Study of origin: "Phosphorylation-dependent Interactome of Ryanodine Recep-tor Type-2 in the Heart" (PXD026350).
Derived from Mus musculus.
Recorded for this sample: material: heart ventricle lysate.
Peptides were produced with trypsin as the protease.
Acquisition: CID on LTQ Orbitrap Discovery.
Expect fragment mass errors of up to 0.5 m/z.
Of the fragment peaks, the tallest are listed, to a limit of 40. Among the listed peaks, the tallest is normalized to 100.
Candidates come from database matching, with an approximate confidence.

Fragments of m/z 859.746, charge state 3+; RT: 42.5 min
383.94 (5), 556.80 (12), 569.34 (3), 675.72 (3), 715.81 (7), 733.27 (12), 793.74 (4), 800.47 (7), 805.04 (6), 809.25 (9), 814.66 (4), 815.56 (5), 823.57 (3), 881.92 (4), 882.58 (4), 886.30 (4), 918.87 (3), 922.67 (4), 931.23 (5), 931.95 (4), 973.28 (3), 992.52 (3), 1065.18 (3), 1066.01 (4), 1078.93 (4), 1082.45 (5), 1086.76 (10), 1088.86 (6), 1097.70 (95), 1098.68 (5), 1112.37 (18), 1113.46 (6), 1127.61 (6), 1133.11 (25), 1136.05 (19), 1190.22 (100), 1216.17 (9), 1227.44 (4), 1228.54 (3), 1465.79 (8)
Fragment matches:
569.34: y4
815.56: y6
886.30: y7
1112.37: y9
556.80: y9++
1227.44: y10
918.87: y15++
992.52: y16++
1097.70: y18++
1133.11: y19++
1190.22: y20++
675.72: b12++
1465.79: b13
733.27: b13++
881.92: b16++
1086.76: b19++
1136.05: b20++
1216.17: b21++
1113.46: y9 13C
1228.54: y10 13C
Candidates, best first:
1. VVNAPIFH(cam)VNSDDPEAVM(ox)YVC(cam)K (prob. 50%)
2. VVNAPIFHVNSD(cam)DPEAVM(ox)YVC(cam)K (prob. 15%)
3. another sequence or form (prob. 35%)
The site of the modification is ambiguous.
Precursor neutral mass: 2576.216 Da